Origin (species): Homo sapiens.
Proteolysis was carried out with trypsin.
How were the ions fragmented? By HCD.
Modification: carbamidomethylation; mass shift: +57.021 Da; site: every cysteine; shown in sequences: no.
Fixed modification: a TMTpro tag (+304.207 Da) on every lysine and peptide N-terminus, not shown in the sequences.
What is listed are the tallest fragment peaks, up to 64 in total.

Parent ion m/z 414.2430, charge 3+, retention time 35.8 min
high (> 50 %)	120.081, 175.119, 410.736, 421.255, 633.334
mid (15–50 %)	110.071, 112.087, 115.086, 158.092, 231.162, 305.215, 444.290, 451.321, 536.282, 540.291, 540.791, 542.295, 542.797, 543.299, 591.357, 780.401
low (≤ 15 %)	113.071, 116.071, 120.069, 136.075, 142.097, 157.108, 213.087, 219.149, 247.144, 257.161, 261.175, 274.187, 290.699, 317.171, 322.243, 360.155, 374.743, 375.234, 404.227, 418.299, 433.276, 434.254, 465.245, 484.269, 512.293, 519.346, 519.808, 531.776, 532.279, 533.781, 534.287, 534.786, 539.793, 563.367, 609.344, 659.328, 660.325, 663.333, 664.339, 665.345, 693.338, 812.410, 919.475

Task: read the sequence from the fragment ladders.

A neutral mass of 1239.707 Da follows from the precursor at m/z 414.2430 with charge 3+.

y ladder, read from the C-terminal end, beginning with water plus a proton (19.018):
y1 175.119: +156.101 = R
y2 274.187: +99.068 = V
y3 421.255: +147.068 = F
y4 536.282: +115.027 = D
y5 633.334: +97.052 = P
y6 780.401: +147.067 = F
Last y ion to MH+: 460.31 = R with the terminal +304.21

For the matched peptide, RFPDFVR, the calculated mass is 1239.705 Da.

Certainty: 99%
What each peak is: 112.087 -> immonium R-NH3, 120.081 -> immonium F, 157.108 -> y1-H2O, 158.092 -> y1-NH3, 175.119 -> y1, 213.087 -> internal PD, 219.149 -> internal FV-CO, 231.162 -> b1^2, 247.144 -> internal FV, 257.161 -> y2-NH3, 274.187 -> y2, 305.215 -> whole tag, 317.171 -> y5^2, 360.155 -> internal FPD, 404.227 -> y3-NH3, 410.736 -> b4^2, 421.255 -> y3, 484.269 -> b5^2, 536.282 -> y4, 591.357 -> b2-NH3, 633.334 -> y5, 780.401 -> y6